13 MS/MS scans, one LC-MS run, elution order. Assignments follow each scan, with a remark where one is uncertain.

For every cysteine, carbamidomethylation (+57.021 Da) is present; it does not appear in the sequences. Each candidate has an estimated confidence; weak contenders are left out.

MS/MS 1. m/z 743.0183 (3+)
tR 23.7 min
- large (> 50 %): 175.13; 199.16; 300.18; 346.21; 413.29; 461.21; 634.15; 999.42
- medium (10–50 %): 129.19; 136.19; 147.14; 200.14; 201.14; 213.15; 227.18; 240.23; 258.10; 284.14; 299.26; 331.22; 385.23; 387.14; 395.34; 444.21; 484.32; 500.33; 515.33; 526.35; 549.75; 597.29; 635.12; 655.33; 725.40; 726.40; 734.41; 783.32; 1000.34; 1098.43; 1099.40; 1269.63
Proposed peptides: {"IIEQM[Oxidation]EAQGIVSEQGHN[Deamidated]GNR": "90%", "IIEQM[Oxidation]EAQGIVSEQGHNGN[Deamidated]R": "5%"}
Mass error: -0.2 ppm | Protein match: DNA translocase FtsK (ftsK, Q8X5H9)
Peak identities for the leading candidate: 175.13 [y1]; 199.16 [a2]; 227.18 [b2]; 346.21 [y3]; 444.21 [y4-17]; 461.21 [y4]; 484.32 [b4]; 500.33 [y9^2+]; 549.75 [y10^2+]; 655.33 [y6]; 734.41 [y14^2+]; 783.32 [y7]; 999.42 [y9]; 1000.34 [y9 13C]; 1098.43 [y10]; 1099.40 [y10 13C]

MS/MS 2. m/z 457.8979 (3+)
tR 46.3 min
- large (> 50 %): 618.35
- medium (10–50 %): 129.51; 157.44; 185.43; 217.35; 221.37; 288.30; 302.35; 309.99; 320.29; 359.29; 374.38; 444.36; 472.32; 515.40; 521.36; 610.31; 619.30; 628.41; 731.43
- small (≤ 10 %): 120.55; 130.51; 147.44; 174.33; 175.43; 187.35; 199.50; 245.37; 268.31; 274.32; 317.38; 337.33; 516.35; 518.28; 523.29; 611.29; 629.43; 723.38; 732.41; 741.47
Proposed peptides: {"TFSEAIISGEW[Trp->Kynurenin]K": "40%", "anything else": "60%"}
Peak identities: 147.44 [y1]; 221.37 [a2]; 320.29 [y2-17]; 337.33 [y2]; 518.28 [b10^2+ or b5-18]; 523.29 [y4]; 610.31 [y5]; 611.29 [y5 13C]; 723.38 [y6]

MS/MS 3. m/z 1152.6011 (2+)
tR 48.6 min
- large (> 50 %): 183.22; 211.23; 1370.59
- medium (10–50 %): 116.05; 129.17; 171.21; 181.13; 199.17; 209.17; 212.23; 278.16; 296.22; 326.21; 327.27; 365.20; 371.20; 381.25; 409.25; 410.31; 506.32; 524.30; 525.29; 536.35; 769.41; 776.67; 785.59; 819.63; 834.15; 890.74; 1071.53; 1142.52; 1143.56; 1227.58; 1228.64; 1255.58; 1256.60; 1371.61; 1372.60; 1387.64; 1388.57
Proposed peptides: {"VDRPTAECAAALDKAPLPTPLP via the M+1 peak": "35%", "anything else": "65%"}
Peak identities: 116.05 [y1]; 211.23 [y2-18]; 326.21 [y3]; 371.20 [b3]; 409.25 [y4-18]; 410.31 [y4-18 13C]; 506.32 [y5-18]; 524.30 [y5]; 769.41 [b7]; 785.59 [b15^2+]; 834.15 [b16^2+]; 890.74 [b17^2+]; 1071.53 [b10]; 1142.52 [b11]; 1143.56 [b11 13C]; 1227.58 [a12]; 1255.58 [b12]; 1256.60 [b12 13C]; 1370.59 [b13]; 1371.61 [b13 13C]

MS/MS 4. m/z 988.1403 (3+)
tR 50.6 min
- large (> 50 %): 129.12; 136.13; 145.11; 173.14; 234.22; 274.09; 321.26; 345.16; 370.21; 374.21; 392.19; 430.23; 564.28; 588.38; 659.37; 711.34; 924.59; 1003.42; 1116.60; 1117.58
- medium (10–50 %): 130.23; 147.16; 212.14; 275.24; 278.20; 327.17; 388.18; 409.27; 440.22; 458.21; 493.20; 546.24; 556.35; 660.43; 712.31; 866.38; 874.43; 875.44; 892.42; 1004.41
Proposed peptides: {"ATGDIATVHHLPPTLM[Oxidation]AQW[Dioxidation]YFGDASSK": "80%", "anything else": "20%"}
Peak identities: 129.12 [y1-18]; 136.13 [imm. Y]; 145.11 [a2]; 147.16 [y1]; 173.14 [b2]; 212.14 [b3-18]; 234.22 [y2]; 321.26 [y3]; 327.17 [b4-18]; 345.16 [b4]; 392.19 [y4]; 440.22 [b5-18]; 458.21 [b5]; 564.28 [y6]; 711.34 [y7]; 712.31 [y7 13C]; 866.38 [b9]; 874.43 [y8]; 1003.42 [b10]; 1004.41 [b10 13C]; 1116.60 [b11]

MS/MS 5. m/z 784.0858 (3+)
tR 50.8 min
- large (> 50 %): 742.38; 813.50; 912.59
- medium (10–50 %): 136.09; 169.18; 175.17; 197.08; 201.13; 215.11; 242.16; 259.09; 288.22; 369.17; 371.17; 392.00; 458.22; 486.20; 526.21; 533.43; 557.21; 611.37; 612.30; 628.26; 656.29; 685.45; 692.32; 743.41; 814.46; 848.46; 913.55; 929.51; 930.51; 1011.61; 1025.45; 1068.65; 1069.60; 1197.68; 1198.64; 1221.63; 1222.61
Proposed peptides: {"RVVVTGLGM[Oxidation]LSPVGNTVESTW[Trp->Kynurenin]K": "30%", "anything else": "70%"}
Peak identities: 169.18 [y2^2+ or b3-18^2+]; 392.00 [b8^2+]; 611.37 [y11^2+]; 692.32 [b14^2+]; 813.50 [y15^2+]; 912.59 [b9-17]; 929.51 [b9]; 930.51 [b9 13C]; 1025.45 [y9]; 1221.63 [y11]; 1222.61 [y11 13C]

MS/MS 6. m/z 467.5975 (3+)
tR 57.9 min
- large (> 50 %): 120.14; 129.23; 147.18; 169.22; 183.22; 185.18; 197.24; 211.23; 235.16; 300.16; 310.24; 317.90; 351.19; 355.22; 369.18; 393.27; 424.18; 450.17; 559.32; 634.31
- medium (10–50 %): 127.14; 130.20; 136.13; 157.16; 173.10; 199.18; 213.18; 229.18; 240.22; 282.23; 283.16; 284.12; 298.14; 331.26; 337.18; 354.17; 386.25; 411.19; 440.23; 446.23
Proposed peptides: {"GDPVITIAPLSW[Trp->Kynurenin]K": "90%"}
Mass error: -0.3 ppm | Protein match: Protein YdgA (ydgA, P77804)
Peak identities: 147.18 [y1]; 173.10 [b2]; 337.18 [y2]; 369.18 [b4]; 424.18 [y3]; 634.31 [y5]

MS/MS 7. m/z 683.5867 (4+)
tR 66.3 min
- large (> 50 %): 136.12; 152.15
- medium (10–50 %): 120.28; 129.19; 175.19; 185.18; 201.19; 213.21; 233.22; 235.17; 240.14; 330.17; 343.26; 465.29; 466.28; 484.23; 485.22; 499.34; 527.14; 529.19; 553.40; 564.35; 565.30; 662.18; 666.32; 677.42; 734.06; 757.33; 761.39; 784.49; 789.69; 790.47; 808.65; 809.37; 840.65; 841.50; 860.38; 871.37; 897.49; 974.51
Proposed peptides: {"ICSIPHPSYHEEQLAEYIVGW[Trp->Kynurenin]AK": "40%", "anything else": "60%"}
Peak identities: 129.19 [y1-18]; 136.12 [imm. Y]; 201.19 [y2-17]; 233.22 [y4^2+]; 343.26 [b3-18]; 465.29 [y4]; 527.14 [b13^3+]; 553.40 [b5-18]; 564.35 [y5]; 565.30 [y5 13C]; 677.42 [y6]; 840.65 [y7]

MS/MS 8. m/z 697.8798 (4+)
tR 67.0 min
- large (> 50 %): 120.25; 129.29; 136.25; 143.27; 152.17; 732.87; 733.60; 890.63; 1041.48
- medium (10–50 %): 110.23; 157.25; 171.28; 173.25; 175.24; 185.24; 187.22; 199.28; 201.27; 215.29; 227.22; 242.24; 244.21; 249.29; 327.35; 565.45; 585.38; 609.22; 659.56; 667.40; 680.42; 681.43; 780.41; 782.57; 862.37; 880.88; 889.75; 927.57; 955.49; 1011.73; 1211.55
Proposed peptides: {"AVEPGTVLNEGGTVFTVSLTRPVW[Trp->Kynurenin]VR": "35%", "anything else": "65%"}
Peak identities: 120.25 [imm. F]; 143.27 [a2]; 171.28 [b2]; 175.24 [y1]; 609.22 [y10^2+]; 659.56 [y11^2+]; 782.57 [y13^2+]; 927.57 [b19-18^2+]; 1011.73 [y18^2+]

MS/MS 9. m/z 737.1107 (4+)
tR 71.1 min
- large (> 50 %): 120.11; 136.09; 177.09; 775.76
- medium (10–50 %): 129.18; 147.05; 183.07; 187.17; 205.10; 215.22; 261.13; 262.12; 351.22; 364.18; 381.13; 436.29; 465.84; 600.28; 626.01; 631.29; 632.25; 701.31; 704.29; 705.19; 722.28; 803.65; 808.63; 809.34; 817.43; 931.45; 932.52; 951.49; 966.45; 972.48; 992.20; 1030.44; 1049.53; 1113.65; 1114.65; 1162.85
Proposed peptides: {"EAYEQTLPLLSEYSTW[Trp->Kynurenin]VGQHEGLYK": "35%", "anything else": "65%"}
Peak identities: 129.18 [y1-18]; 136.09 [imm. Y]; 147.05 [y1]; 183.07 [b2-18]; 364.18 [b3]; 705.19 [y12^2+]; 722.28 [b6]; 775.76 [y20^3+]; 817.43 [b7-18]; 931.45 [y8]; 932.52 [y8 13C]; 1030.44 [y9]; 1162.85 [y20^2+]

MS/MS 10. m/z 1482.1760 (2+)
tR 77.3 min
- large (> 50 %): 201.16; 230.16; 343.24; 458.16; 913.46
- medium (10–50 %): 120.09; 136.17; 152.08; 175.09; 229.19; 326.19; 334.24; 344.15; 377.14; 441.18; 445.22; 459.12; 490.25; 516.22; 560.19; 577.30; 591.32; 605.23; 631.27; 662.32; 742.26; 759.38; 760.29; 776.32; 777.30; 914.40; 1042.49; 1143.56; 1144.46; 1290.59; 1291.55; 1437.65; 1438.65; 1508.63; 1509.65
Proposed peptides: {"DLNDFATVN[Deamidated]ATYEAFFTEHNATFPAR": "70%", "DLNDFATVNATYEAFFTEHNATFPAR via the M+1 peak": "5%", "anything else": "25%"}
Peak identities for the leading candidate: 120.09 [imm. F]; 136.17 [imm. Y]; 175.09 [y1]; 201.16 [a2]; 229.19 [b2]; 326.19 [b3-17 or y3-17]; 343.24 [y3]; 441.18 [b4-17]; 458.16 [b4]; 459.12 [b4 13C]; 490.25 [y4]; 577.30 [a5]; 591.32 [y5]; 605.23 [b5]; 662.32 [y6]; 759.38 [b7-18 or y7-17]; 776.32 [y7]; 777.30 [b7]; 913.46 [y8]; 914.40 [y8 13C]; 1042.49 [y9]; 1143.56 [y10]; 1144.46 [y10 13C]; 1290.59 [y11]; 1291.55 [y11 13C]; 1437.65 [y12]; 1438.65 [y12 13C]; 1508.63 [y13 or b14-18]; 1509.65 [b14-17]

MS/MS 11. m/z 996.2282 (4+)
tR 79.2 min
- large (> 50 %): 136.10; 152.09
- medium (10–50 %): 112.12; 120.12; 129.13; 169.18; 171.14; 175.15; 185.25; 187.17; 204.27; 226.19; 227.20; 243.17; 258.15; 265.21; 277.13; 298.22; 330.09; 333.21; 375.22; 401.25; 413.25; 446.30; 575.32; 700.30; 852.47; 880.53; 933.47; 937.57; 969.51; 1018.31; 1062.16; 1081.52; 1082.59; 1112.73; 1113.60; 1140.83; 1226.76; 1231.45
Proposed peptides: {"IGSFEAALLAYVDRDHAPLM[Oxidation]QEINQTGGYNDEIEGK via the M+1 peak": "20%", "IGSFEAALLAYVDRDHAPLM[Oxidation]QEIN[Deamidated]QTGGYNDEIEGK": "10%", "IGSFEAALLAYVDR[Deamidated]DHAPLM[Oxidation]QEINQTGGYNDEIEGK": "5%", "anything else": "65%"}
Peak identities for the leading candidate: 120.12 [imm. F]; 129.13 [y1-18]; 136.10 [imm. Y]; 171.14 [b2]; 187.17 [y2-17]; 204.27 [y2]; 258.15 [b3]; 333.21 [y3]; 446.30 [y4]; 575.32 [y5]; 1081.52 [y10]; 1082.59 [y10 13C]

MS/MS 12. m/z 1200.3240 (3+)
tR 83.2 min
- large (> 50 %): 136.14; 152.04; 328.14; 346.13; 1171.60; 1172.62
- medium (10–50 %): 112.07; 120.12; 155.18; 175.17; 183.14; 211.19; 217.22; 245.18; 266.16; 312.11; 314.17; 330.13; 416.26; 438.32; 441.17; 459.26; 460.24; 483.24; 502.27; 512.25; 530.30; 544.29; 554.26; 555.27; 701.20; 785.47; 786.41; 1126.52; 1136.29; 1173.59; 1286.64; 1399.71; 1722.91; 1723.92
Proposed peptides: {"LPFTLATNQVEISPVHQPLLLDGTLDQLQQLR via the M+1 peak": "60%", "LPFTLATN[Deamidated]QVEISPVHQPLLLDGTLDQLQQLR": "20%", "LPFTLATNQ[Deamidated]VEISPVHQPLLLDGTLDQLQQLR": "5%", "anything else": "15%"}
Protein match: Oxidoreductase YdhF (ydhF, P76187)
Peak identities for the leading candidate: 120.12 [imm. F]; 175.17 [y1]; 183.14 [a2]; 211.19 [b2]; 330.13 [a3]; 416.26 [y3]; 441.17 [b4-18]; 459.26 [b4]; 544.29 [y4]; 554.26 [b5-18]; 785.47 [y6]; 786.41 [y6 13C]; 1136.29 [y20^2+]; 1171.60 [y10]; 1172.62 [y10 13C]; 1286.64 [y11]; 1399.71 [y12]; 1722.91 [y15]; 1723.92 [y15 13C]

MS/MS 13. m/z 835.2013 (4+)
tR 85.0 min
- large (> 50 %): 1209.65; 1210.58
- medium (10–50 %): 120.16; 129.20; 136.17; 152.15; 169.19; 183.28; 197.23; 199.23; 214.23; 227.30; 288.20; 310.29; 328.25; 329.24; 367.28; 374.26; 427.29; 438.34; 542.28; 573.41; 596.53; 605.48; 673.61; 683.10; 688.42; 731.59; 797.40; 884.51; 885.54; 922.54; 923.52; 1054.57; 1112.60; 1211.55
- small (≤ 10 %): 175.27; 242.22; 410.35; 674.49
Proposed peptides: {"VNNVDPAKLQESSPLPVLGAVPW[Trp->Kynurenin]SFDLIATR": "40%", "anything else": "60%"}
Peak identities: 120.16 [imm. F]; 175.27 [y1]; 214.23 [b2]; 328.25 [b3]; 427.29 [b4]; 542.28 [b5]; 573.41 [y5]; 688.42 [y6]; 797.40 [b15^2+]; 922.54 [y8]; 923.52 [y8 13C]; 1112.60 [y9]; 1209.65 [y10]; 1210.58 [y10 13C]

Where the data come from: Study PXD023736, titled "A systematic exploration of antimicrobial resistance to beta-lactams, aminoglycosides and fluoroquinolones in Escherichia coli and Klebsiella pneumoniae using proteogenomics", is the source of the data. Species of origin: Escherichia coli. Overnight Mueller-Hinton II broth cultures pelleted; lysis in deoxycholate buffer with heat and sonication, reduction, alkylation, acetone precipitation, trypsin digestion; nano-LC C18 90-min gradient, Orbitrap Fusion Lumos DDA, HCD with ion trap MS/MS. Conditions of this sample: material: cell pellet; medium: Mueller-Hinton II broth; time: overnight culture. Proteolysis: trypsin. Recorded with HCD fragmentation (instrument: Orbitrap Fusion Lumos). The fragment scans are low resolution (about ±0.5 m/z).